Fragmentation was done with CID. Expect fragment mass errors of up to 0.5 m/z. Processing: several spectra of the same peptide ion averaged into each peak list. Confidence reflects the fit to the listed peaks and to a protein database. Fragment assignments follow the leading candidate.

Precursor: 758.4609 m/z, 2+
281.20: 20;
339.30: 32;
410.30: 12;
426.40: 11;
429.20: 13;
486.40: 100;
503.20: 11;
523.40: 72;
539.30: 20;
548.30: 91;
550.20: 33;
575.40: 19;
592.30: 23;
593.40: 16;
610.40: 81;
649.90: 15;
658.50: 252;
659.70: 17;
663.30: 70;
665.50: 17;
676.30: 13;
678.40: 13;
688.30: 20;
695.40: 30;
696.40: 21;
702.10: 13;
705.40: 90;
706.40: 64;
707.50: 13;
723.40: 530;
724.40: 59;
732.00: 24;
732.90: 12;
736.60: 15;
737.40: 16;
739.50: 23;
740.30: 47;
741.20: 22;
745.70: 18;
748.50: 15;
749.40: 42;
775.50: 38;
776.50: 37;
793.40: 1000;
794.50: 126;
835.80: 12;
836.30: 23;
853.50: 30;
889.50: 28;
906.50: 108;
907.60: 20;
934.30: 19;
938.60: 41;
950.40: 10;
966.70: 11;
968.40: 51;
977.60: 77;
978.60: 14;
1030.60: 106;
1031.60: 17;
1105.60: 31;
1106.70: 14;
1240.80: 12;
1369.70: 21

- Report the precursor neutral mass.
  With 1.00728 as the proton mass, (m/z − 1.00728) × 2 = 1514.907 Da.

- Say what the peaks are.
  y4 486.40; y6 696.40; y7 793.40; y8 906.50; y9 977.60; y10 1105.60; y12(2+) 658.50; b6 610.40; b7 723.40; b10 1030.60; b13 1369.70; y7-H2O 775.50; b6-H2O 592.30; b7-H2O 705.40; a7 695.40; precursor-H2O(2+) 749.40; b7+i 724.40; y7+i 794.50; y8+i 907.60; y9+i 978.60; b10+i 1031.60; y10+i 1106.70

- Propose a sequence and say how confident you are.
    ISPLQALPPLPLEK [very high]

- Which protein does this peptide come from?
  Vacuolar protein-sorting protein bro1 (bro1, O13783), residues 344 to 357.

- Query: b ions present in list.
  b6, b7, b10 and b13.

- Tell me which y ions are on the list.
  y4, y6, y7, y8, y9, y10 and y12.

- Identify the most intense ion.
  At m/z 793.40: y7, corresponding to the last 7 residues (PPLPLEK), charge 1+.